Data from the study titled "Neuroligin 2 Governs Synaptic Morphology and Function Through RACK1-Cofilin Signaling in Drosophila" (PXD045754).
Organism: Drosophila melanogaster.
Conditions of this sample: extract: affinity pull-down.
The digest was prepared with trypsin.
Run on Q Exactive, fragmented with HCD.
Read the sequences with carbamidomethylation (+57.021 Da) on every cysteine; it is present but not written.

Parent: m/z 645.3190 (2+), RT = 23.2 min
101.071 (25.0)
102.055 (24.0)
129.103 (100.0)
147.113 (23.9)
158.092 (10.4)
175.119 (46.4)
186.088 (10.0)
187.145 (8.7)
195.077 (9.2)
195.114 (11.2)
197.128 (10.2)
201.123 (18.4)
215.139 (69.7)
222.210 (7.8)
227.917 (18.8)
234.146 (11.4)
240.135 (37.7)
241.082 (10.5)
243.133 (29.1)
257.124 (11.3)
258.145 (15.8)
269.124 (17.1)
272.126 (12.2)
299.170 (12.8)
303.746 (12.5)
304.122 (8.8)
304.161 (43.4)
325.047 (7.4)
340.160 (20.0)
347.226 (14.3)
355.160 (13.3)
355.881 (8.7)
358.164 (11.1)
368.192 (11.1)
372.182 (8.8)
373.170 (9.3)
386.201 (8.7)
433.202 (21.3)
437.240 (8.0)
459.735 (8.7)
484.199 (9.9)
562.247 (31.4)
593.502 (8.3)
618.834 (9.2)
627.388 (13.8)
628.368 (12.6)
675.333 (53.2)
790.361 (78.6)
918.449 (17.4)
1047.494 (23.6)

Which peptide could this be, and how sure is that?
{"LEEKDIEEER": "probable"}

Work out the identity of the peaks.
imm(E) at 102.055, y1-NH3 at 158.092, y1 at 175.119, a2 at 215.139, int. EK-H2O at 240.135, b2 at 243.133, int. EK at 258.145, y2 at 304.161, int. EKD-H2O at 355.160, b3 at 372.182, int. EKD at 373.170, y3 at 433.202, y7^2 at 459.735, y4 at 562.247, y5 at 675.333, y6 at 790.361, y7 at 918.449, y8 at 1047.494